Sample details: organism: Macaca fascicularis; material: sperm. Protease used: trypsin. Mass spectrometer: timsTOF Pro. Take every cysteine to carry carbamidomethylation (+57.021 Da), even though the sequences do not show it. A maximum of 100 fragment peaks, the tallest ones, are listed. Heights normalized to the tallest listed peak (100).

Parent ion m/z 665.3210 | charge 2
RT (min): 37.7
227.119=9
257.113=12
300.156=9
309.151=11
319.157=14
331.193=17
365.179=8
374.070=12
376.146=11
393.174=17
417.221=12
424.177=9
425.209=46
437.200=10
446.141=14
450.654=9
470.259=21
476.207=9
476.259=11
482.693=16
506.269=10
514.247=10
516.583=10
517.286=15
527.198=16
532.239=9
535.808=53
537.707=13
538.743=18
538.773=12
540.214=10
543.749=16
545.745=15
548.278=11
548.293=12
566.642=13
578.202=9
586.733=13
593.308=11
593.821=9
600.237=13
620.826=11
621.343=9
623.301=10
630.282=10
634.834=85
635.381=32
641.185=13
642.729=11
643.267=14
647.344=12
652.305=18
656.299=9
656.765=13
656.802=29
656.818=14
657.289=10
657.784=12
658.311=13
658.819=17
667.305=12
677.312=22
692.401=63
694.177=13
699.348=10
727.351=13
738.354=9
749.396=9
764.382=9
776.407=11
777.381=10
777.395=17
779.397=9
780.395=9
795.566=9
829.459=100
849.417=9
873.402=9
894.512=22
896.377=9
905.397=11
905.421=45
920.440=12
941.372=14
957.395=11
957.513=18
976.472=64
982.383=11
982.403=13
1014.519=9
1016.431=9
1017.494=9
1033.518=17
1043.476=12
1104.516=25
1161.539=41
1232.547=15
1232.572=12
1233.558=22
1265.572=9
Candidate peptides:
  PAGQAEVEMIER, probability 90%
Mods: none
Mass error: -9.0 ppm
Measured neutral mass: 1328.627 Da
Termini: one end was not made by the enzyme
Order not fixed by the main ion series: M9-R12
Explained peaks:
425.209 → b5+
543.749 → y9-H2O++
548.293 → y4+
656.818 → parent-NH3++
677.312 → y5+
776.407 → y6+
896.377 → b9-NH3+
905.421 → y7+
976.472 → y8+
1104.516 → y9+
1161.539 → y10+
1232.572 → y11+